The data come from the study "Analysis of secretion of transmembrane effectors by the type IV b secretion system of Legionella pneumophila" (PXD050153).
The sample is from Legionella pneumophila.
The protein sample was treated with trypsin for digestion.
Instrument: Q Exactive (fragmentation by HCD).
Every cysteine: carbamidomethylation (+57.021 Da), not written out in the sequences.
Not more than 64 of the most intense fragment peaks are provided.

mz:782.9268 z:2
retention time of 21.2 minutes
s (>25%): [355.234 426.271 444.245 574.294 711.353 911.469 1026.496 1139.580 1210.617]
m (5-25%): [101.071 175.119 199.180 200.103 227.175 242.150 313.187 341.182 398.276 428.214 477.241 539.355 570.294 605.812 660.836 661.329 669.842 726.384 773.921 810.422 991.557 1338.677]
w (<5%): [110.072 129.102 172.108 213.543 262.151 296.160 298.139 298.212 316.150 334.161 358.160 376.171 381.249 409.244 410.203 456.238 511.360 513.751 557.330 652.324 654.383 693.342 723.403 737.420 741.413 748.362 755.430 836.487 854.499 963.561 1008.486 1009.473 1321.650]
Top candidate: LLQAIDTVHPGSASR - 99%
Elemental formula: C67H113N21O22; Theoretical neutral mass: 1563.8369 Da; Matched intensity: 89%; Bonds covered: 12 of 14; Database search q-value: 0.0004; Protein match: Type 4 adapter protein IcmW (icmW, Q5ZS31); Protein positions: 85-99; Organism: Legionella pneumophila; Observed mass: 1563.839 Da
Fragment assignments: 574.29 y6+ | 1026.50 y10+ | 711.35 y7+ | 426.27 b4+ | 1210.62 y12+ | 1139.58 y11+ | 355.23 b3+ | 911.47 y9+ | 199.18 a2+ | 101.07 imm(Q) | 661.33 y13-NH3++ | 227.18 b2+ | 669.84 y13++ | 810.42 y8+ | 313.19 int(LQA) | 991.56 b9+ | 660.84 y13-H2O++ | 200.10 int(QA) | 605.81 y12++ | 1338.68 y13+ | 726.38 y14++ | 242.15 int(LQ) | 539.36 b5+ | 570.29 y11++ | 398.28 a4+ | 477.24 y5+ | 428.21 int(QAID) | 175.12 y1+ | 773.92 prec-H2O++ | 836.49 b8-H2O+ | 755.43 b7+ | 298.14 int(DTV-H2O) | 513.75 y10++ | 511.36 a5+ | 409.24 b4-NH3+ | 316.15 int(DTV) | 1321.65 y13-NH3+ | 693.34 y7-H2O+ | 110.07 imm(H) | 1008.49 y10-H2O+ | 172.11 int(QA-CO) | 456.24 y9++ | 963.56 a9+ | 654.38 b6+ | 854.50 b8+ | 262.15 y2+ | 737.42 b7-H2O+ | 1009.47 y10-NH3+